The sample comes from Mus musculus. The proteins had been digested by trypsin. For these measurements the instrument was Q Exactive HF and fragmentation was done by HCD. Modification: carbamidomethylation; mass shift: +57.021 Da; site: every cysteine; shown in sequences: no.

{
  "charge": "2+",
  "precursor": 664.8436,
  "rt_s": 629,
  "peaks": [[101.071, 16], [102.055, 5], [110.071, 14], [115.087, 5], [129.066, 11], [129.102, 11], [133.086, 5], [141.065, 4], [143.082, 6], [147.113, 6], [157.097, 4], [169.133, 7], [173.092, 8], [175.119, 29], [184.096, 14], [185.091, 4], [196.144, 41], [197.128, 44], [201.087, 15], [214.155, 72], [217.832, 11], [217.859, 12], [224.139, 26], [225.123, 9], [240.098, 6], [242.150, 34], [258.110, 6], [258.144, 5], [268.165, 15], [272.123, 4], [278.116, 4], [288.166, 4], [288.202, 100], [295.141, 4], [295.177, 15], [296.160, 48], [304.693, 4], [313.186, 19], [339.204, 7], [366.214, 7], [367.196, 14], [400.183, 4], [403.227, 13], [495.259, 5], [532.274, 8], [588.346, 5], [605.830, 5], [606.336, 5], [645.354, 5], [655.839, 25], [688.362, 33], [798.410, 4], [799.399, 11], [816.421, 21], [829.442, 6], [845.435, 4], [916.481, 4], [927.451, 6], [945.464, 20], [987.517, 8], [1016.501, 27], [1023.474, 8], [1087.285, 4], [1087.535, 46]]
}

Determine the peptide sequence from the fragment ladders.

In neutral form, the 2+ precursor at m/z 664.8436 has a mass of 1327.673 Da.

y series, reading in from the C-terminus, initial value water plus a proton (19.018):
y1 175.119: +156.101 = R
y2 288.202: +113.083 = L/I
y3 403.227: +115.025 = D
y5 688.362: +285.135 = a gap consistent with E + R, or V + W
y6 816.421: +128.059 = Q
y7 945.464: +129.043 = E
y8 1016.501: +71.037 = A
y9 1087.535: +71.034 = A
Step from the final y ion to the whole peptide (MH+): 241.14 = a gap consistent with L/I + Q

b ions, from the N-terminus, starting at a proton (1.007):
b2 242.150: +241.143 = a gap consistent with L/I + Q
b3 313.186: +71.036 = A

From these steps alone: [241.143 Da]AAEQ[285.135 Da]DLR. I and L are not distinguished.

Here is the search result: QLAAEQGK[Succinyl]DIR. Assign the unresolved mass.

241.143: QL, 241.143 by calculation
285.135: GK[Succinyl], 285.132 by calculation
Calculated mass 1327.673 Da; observed 1327.673 Da.

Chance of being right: 99%
Fragment assignments: 175.119 y1, 288.202 y2, 403.227 y3, 688.362 y5, 816.421 y6, 945.464 y7, 1016.501 y8, 1087.535 y9, 242.150 b2, 313.186 b3, 798.410 y6-H2O, 799.399 y6-NH3, 927.451 y7-H2O, 224.139 b2-H2O, 225.123 b2-NH3, 295.177 b3-H2O, 296.160 b3-NH3, 366.214 b4-H2O, 367.196 b4-NH3, 495.259 b5-H2O, 1023.474 b9-H2O, 101.071 a1, 214.155 a2, 655.839 p-H2O^2, 115.087 int AA-CO, 143.082 int AA, 173.092 int AE-CO, 201.087 int AE, 240.098 int EQ-H2O, 258.110 int EQ, 272.123 int AAE, 400.183 int AAEQ, 102.055 imm(E)